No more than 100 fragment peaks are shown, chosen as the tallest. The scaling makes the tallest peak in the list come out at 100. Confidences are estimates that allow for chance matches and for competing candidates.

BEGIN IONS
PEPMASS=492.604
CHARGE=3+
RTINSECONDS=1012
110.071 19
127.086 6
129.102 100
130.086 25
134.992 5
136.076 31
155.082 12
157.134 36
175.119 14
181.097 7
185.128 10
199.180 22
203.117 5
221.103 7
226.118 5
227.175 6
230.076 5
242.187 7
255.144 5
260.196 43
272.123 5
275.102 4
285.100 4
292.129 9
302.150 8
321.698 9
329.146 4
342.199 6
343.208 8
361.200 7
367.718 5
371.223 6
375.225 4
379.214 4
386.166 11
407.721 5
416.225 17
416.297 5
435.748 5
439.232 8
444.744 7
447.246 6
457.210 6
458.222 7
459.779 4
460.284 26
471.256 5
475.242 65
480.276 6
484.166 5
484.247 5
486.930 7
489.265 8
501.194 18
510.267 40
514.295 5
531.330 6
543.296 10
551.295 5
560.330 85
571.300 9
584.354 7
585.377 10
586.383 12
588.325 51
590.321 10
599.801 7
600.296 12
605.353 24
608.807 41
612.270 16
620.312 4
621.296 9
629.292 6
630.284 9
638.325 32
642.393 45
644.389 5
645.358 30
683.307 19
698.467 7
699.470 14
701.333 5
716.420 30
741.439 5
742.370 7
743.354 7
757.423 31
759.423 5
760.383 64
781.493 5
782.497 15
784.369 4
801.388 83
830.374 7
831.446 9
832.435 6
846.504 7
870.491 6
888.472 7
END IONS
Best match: RFGNLKN[+0.9840]GVNDIK
Confidence in the match: confident, 99%
Could also be: none close
Formula: C64H106N20O20
Bonds covered: 9 of 12
Protein match: cAMP-dependent protein kinase catalytic subunit alpha (Prkaca, P05132)
Taxon: Mus musculus
Observed mass: 1474.790 Da
Order not shown by the fragments: R1-G3, I12-K13
Fragment annotation:
- y1-H2O, 129.102
- y1-NH3, 130.086
- y2-H2O, 242.187
- y2, 260.196
- int. N[+0.9840]GV, 272.123
- int. VND, 329.146
- b3, 361.200
- y3, 375.225
- int. N[+0.9840]GVN, 386.166
- b7++, 416.225
- b8++, 444.744
- a4, 447.246
- y4-H2O, 471.256
- b4, 475.242
- precursor-NH3+++, 486.930
- y4, 489.265
- b10++, 551.295
- a5, 560.330
- b5-NH3, 571.300
- b5, 588.325
- b11-H2O++, 599.801
- b11-NH3++, 600.296
- b11++, 608.807
- y6, 645.358
- b6, 716.420
- y7-H2O, 742.370
- y7-NH3, 743.354
- y7, 760.383
- b7, 831.446
- b8, 888.472

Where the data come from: Species sampled: Mus musculus. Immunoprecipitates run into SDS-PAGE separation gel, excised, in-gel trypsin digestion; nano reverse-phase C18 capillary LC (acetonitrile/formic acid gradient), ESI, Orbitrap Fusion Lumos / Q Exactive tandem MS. Digestion protease: trypsin. Instrument: Orbitrap Fusion Lumos; fragmentation: HCD.